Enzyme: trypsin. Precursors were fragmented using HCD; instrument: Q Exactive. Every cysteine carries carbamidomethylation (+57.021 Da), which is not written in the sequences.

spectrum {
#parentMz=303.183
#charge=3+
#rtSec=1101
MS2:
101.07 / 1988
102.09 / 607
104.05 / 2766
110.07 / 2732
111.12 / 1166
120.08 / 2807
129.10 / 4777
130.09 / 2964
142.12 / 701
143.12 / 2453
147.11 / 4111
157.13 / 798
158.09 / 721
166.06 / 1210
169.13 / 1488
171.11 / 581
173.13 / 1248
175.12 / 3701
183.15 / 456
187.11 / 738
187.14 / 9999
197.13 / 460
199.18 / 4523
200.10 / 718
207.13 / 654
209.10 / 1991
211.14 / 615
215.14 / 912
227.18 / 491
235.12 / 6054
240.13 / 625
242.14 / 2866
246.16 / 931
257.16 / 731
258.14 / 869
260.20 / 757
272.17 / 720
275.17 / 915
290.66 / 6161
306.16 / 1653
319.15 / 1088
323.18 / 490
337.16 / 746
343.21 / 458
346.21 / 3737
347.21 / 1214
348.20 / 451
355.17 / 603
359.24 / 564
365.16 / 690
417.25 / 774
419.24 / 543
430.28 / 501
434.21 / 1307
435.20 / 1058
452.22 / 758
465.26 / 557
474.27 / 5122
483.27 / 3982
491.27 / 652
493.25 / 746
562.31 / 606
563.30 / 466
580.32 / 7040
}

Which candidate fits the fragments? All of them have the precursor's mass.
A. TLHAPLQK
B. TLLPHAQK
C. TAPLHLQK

B, which is TLLPHAQK. Matched ions (b and y): 4 for A, 9 for B and 2 for C.

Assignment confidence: 99%
Annotated peaks: 101.07 -> immonium Q | 110.07 -> immonium H | 129.10 -> y1-H2O | 130.09 -> y1-NH3 | 147.11 -> y1 | 183.15 -> LP-CO internal | 187.14 -> a2 | 197.13 -> b2-H2O | 199.18 -> LL-CO internal | 200.10 -> AQ internal | 207.13 -> PH-CO internal | 209.10 -> HA internal | 211.14 -> LP internal | 215.14 -> b2 | 227.18 -> LL internal | 235.12 -> PH internal | 242.14 -> y4 2+ | 257.16 -> y2-H2O | 258.14 -> y2-NH3 | 275.17 -> y2 | 290.66 -> y5 2+ | 306.16 -> PHA internal | 337.16 -> HAQ internal | 346.21 -> y3 | 347.21 -> y6 2+ | 348.20 -> LPH internal | 434.21 -> PHAQ internal | 465.26 -> y4-H2O | 483.27 -> y4 | 580.32 -> y5